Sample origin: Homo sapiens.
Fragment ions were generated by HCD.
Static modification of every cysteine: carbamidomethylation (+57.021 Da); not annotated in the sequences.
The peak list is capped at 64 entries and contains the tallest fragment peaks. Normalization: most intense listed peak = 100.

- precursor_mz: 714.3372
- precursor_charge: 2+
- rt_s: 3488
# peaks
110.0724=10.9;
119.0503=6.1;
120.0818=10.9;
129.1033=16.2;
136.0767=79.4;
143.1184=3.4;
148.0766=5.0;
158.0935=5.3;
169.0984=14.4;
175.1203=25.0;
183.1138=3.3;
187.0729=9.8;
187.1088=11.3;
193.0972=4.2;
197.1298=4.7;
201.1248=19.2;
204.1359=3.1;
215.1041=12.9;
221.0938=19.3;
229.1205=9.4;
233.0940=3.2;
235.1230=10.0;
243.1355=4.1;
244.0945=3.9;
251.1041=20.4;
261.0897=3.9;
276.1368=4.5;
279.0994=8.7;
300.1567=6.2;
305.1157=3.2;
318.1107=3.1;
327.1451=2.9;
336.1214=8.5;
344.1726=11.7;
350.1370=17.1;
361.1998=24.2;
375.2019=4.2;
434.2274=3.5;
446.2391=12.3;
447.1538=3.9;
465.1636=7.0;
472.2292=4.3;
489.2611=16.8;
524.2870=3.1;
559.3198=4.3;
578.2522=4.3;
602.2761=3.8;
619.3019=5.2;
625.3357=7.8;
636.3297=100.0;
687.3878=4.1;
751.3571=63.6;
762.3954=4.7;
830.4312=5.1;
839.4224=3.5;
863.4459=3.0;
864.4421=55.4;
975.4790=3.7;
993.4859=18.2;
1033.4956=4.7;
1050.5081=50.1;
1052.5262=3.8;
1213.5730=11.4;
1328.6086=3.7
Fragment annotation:
F immonium 120.0818
Y immonium 136.0767
y1-NH3 158.0935
y1 175.1203
internal-GE 187.0729
a2 187.1088
internal-YG-CO 193.0972
internal-LD-CO 201.1248
b2 215.1041
internal-YG 221.0938
internal-LD 229.1205
internal-EL 243.1355
internal-DY-CO 251.1041
internal-FQ 276.1368
internal-DY 279.0994
internal-GEL 300.1567
internal-DYG 336.1214
y2-NH3 344.1726
internal-YGE 350.1370
y2 361.1998
internal-DYGE 465.1636
y3-NH3 472.2292
y3 489.2611
y4-NH3 619.3019
y4 636.3297
y5 751.3571
y6 864.4421
y7-H2O 975.4790
y7 993.4859
y8 1050.5081
y9 1213.5730
y10 1328.6086
Possible peptides: {"VDYGELDFQWR": 0.99}
Formula: C66H90N16O20 | Precursor error: +5.7 ppm | Matched intensity: 79% | Protein: Programmed cell death protein 1 (PDCD1, Q15116) | Position in protein: 221-231 | Observed mass: 1426.660 Da | Residues whose order the peaks leave open: none